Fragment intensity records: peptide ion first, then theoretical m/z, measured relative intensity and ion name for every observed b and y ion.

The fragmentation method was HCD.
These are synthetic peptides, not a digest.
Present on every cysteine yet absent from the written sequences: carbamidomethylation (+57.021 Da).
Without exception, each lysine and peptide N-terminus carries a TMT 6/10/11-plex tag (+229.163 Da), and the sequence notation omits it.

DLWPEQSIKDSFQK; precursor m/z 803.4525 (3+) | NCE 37
345.197 62% b1, 376.276 62% y1, 458.281 75% b2,
504.334 12% y2, 605.863 12% y6 2+, 644.361 81% b3,
651.403 12% y3, 662.405 6% y7 2+, 705.922 25% y8 2+,
738.435 56% y4, 769.951 12% y9 2+, 778.448 6% b9 2+,
835.961 31% b10 2+, 853.462 19% y5, 870.456 19% b5,
879.477 6% b11 2+, 882.998 100% y11 2+, 976.038 25% y12 2+,
1017.041 6% b13 2+, 1032.580 12% y13 2+, 1085.547 6% b7,
1210.720 6% y6

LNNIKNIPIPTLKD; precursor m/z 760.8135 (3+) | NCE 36
343.254 7% b1, 401.747 8% y5 2+, 457.297 3% b2,
491.303 10% y2, 521.345 13% b5 2+, 571.340 5% b3,
578.366 82% b6 2+, 604.387 7% y3, 634.908 100% b7 2+,
683.435 11% b8 2+, 684.424 5% b4, 705.434 5% y4,
739.977 35% b9 2+, 799.008 4% y10 2+, 802.487 68% y5,
839.027 2% b11 2+, 895.569 1% b12 2+, 915.571 4% y6,
969.593 4% y13 2+, 1012.624 39% y7, 1041.682 1% b5,
1125.708 2% y8, 1155.725 4% b6, 1239.751 1% y9,
1268.809 4% b7, 1478.946 2% b9

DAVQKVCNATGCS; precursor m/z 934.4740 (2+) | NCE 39
106.050 1% y1, 266.081 19% y2, 323.102 3% y3,
345.197 100% b1, 416.234 81% b2, 424.150 3% y4,
515.303 65% b3, 550.347 28% b6 2+, 630.363 24% b7 2+,
643.361 48% b4, 687.384 65% b8 2+, 722.903 22% b9 2+,
773.427 8% b10 2+, 801.937 5% b11 2+, 881.953 3% b12 2+,
1000.619 10% b5, 1099.688 4% b6, 1225.587 4% y9,
1259.718 2% b7, 1353.645 2% y10, 1373.761 3% b8,
1452.714 2% y11, 1523.751 2% y12